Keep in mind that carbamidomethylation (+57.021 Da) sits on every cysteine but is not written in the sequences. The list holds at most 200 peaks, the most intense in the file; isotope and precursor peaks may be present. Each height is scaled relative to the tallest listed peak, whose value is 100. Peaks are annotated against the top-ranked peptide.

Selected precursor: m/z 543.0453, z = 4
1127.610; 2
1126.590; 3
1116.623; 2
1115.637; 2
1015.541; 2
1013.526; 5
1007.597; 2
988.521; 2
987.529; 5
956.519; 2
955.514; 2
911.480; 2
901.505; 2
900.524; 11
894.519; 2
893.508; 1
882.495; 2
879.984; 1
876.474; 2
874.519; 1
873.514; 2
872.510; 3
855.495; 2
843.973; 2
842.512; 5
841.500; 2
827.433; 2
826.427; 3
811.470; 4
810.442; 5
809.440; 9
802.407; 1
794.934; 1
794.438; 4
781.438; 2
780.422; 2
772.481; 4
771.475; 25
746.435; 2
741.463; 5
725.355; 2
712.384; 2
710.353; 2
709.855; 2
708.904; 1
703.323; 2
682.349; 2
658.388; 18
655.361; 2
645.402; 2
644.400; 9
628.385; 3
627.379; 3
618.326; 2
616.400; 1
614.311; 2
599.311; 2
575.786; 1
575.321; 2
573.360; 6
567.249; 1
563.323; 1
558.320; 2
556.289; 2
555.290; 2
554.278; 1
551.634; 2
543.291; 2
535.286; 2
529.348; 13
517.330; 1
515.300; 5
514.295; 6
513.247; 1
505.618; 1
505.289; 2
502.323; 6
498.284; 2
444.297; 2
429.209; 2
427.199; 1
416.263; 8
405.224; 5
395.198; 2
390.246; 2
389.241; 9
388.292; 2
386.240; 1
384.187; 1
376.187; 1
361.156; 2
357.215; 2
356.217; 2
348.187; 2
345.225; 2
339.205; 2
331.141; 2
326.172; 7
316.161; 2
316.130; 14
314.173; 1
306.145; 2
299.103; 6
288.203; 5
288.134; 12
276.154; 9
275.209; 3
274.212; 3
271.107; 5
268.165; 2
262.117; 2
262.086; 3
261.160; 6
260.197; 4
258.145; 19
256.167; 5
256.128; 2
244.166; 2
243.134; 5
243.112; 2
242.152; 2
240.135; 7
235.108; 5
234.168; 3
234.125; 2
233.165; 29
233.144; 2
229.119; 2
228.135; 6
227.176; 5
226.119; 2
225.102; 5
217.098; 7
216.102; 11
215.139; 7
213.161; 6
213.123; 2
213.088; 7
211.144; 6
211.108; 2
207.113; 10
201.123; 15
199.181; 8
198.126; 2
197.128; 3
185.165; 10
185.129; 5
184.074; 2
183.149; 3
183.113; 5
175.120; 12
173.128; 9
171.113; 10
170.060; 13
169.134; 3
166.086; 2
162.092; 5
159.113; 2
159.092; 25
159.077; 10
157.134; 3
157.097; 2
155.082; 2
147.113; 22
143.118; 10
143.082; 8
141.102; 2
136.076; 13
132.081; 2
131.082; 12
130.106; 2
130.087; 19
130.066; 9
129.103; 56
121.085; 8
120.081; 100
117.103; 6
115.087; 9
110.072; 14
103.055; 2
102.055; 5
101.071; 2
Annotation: [(147.113, "y1"), (276.154, "y2"), (389.241, "y3"), (502.323, "y4"), (573.360, "y5"), (644.400, "y6"), (872.510, "y8"), (987.529, "y9"), (1115.637, "y10"), (558.320, "y10(2+)"), (826.427, "y14(2+)"), (911.480, "y16(2+)"), (261.160, "b2"), (348.187, "b3"), (129.103, "y1-18"), (130.087, "y1-17"), (258.145, "y2-18"), (130.066, "y2-17(2+)"), (627.379, "y6-17"), (855.495, "y8-17"), (794.438, "y14-64(2+)"), (233.165, "a2"), (242.152, "int VAA"), (256.167, "int AAL"), (288.134, "int FSA-18"), (306.145, "int FSA"), (356.217, "int LLE"), (361.156, "int VM(ox)N"), (102.055, "immonium E"), (120.081, "immonium F"), (121.085, "immonium F iso1"), (130.106, "y1-18 iso1"), (234.168, "a2 iso1"), (390.246, "y3 iso1"), (645.402, "y6 iso1"), (794.934, "y14-64(2+) iso1"), (873.514, "y8 iso1"), (874.519, "y8 iso2")]
Top hit: IFSAVM(ox)NFKKDEVAALLEK (99%)
Chemical formula: C99H161N23O29S
Calculated mass: 2168.1551 Da
Error: -1.4 ppm
Matched intensity: 38%
Bond coverage: 12 of 18
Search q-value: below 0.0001
From protein: Elongation factor 2 (cot-3, Q96X45)
Species: Neurospora crassa

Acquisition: Organism of origin: Neurospora crassa. Digestion: trypsin. Run on Q Exactive.